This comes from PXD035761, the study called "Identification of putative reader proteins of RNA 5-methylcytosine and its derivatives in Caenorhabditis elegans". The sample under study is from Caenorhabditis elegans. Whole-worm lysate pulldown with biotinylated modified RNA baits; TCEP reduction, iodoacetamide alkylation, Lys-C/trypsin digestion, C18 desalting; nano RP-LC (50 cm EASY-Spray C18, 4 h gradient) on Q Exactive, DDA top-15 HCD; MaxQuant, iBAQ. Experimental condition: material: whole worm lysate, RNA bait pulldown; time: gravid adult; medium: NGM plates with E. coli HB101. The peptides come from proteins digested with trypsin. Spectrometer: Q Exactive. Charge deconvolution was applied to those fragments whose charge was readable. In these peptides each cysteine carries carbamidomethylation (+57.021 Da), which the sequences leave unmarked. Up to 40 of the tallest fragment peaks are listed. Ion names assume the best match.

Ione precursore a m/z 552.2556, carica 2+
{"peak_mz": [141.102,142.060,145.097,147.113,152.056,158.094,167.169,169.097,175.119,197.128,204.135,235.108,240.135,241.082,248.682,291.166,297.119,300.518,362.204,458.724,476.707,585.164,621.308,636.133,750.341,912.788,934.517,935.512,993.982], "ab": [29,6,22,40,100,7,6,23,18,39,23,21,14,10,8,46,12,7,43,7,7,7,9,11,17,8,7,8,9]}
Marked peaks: 291.17: y3 | 362.20: y4 | 147.11: y1 | 197.13: a2 | 204.14: y2 | 750.34: y7 | 621.31: y6
Assignment: (pyro)-QLEECVASGK
Estimated probability: 99%
Modifications: cyclisation to pyroglutamate on the N-terminus
Chemical formula: C45H74N12O18S
Error: +0.2 ppm
Explained intensity: 39%
Backbone bonds with an ion: 6 of 9
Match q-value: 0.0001
Protein: DUF19 domain-containing protein (CELE_K10C2.8, A3FPI6)
Location: 43-52
Organism: Caenorhabditis elegans
Neutral mass: 1102.497 Da